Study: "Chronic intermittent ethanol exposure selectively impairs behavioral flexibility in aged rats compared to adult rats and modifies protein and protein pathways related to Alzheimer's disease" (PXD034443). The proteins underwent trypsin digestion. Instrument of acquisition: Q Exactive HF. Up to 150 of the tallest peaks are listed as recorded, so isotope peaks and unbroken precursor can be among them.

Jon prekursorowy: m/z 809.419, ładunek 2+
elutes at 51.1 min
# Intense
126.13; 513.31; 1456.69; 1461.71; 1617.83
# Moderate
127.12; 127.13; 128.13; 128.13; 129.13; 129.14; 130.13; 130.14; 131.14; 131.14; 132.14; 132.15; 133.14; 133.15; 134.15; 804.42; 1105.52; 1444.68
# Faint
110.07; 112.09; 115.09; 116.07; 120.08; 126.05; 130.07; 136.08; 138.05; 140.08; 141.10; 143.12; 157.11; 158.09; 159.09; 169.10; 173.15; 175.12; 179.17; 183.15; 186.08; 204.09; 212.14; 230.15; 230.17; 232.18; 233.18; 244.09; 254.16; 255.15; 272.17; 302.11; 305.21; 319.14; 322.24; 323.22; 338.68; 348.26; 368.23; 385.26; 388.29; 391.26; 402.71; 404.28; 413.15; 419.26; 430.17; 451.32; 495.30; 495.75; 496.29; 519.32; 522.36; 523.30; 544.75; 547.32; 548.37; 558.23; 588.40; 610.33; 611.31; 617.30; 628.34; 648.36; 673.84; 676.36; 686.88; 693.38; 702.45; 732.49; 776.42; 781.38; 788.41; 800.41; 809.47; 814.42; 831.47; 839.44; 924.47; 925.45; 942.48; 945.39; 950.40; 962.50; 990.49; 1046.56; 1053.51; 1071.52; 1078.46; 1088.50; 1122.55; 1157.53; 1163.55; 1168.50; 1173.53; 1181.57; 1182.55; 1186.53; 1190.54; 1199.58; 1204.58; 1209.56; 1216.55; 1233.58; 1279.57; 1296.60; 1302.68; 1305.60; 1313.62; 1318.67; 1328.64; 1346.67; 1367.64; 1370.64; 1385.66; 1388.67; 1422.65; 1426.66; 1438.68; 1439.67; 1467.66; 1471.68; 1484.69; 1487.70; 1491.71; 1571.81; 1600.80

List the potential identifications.
  (tmtpro)-NQEQWDQLPR (prob. 99%)

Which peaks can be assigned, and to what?
m/z 1617.83: precursor
m/z 513.31: y4
m/z 126.13: reporter ion
m/z 127.12: reporter ion
m/z 133.14: reporter ion
m/z 130.13: reporter ion
m/z 133.15: reporter ion
m/z 128.13: reporter ion
m/z 129.13: reporter ion
m/z 130.14: reporter ion
m/z 131.14: reporter ion
m/z 127.13: reporter ion
m/z 128.13: reporter ion
m/z 131.14: reporter ion
m/z 134.15: reporter ion
m/z 132.14: reporter ion
m/z 132.15: reporter ion
m/z 129.14: reporter ion
m/z 1105.52: b6
m/z 804.42: b4
m/z 255.15: y2-NH3
m/z 942.48: y7
m/z 272.17: y2
m/z 676.36: b3
m/z 1233.58: b7
m/z 1199.58: y9
m/z 419.26: b1
m/z 175.12: y1
m/z 1071.52: y8
m/z 1346.67: b8
m/z 814.42: y6
m/z 547.32: b2
m/z 305.21: cleaved tag
m/z 159.09: immonium W
m/z 385.26: y3
m/z 628.34: y5
m/z 495.30: y4-H2O
m/z 496.29: y4-NH3
m/z 990.49: b5
m/z 430.17: int QWD
m/z 1088.50: b6-NH3
m/z 776.42: a4
m/z 648.36: a3
m/z 1182.55: y9-NH3
m/z 611.31: y5-NH3
m/z 800.41: precursor-H2O^2+
m/z 368.23: y3-NH3
m/z 962.50: a5
m/z 158.09: y1-NH3
m/z 391.26: a1
m/z 112.09: immonium R-NH3
m/z 925.45: y7-NH3
m/z 1053.51: y8-H2O
m/z 1318.67: a8
m/z 519.32: a2
m/z 254.16: y2-H2O
m/z 1181.57: y9-H2O
m/z 610.33: y5-H2O
m/z 924.47: y7-H2O
m/z 1216.55: b7-NH3
m/z 558.23: int QWDQ
m/z 157.11: y1-H2O

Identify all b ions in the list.
b1, b2, b3, b4, b5, b6, b7 and b8.

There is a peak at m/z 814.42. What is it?
The signal at m/z 814.42 is annotated y6: the last 6 residues (WDQLPR), charge 1+.

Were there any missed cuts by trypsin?
None were missed.